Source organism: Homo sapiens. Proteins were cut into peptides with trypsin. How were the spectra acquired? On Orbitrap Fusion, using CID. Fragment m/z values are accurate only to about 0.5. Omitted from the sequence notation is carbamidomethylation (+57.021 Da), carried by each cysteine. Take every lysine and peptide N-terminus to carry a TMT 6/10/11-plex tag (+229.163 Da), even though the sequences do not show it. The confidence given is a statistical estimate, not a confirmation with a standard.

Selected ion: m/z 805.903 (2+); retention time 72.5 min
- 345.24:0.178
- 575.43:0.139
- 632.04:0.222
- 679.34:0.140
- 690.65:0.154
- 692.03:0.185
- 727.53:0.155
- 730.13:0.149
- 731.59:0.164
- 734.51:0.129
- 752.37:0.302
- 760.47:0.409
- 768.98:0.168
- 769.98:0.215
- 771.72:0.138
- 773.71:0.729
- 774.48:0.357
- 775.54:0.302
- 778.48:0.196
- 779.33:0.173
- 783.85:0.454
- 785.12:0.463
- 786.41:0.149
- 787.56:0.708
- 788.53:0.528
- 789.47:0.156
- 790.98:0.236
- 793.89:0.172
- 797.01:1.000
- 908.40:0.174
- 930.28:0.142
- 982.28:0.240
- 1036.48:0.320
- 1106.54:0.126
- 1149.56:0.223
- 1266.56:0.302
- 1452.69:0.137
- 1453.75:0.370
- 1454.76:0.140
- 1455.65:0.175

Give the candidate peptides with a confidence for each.
DCSSQTQISSLR
Probability: 0.99

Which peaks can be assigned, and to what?
b1 345.24
y5 575.43
b4 679.34
y7-H2O 786.41
precursor-H2O++ 797.01
b6 908.40
b7 1036.48
y10 1106.54
b8 1149.56
y11 1266.56

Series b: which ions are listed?
b1, b4, b6, b7 and b8.

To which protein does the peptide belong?
Structure-specific endonuclease subunit SLX4 (SLX4, Q8IY92), residues 1268 to 1279.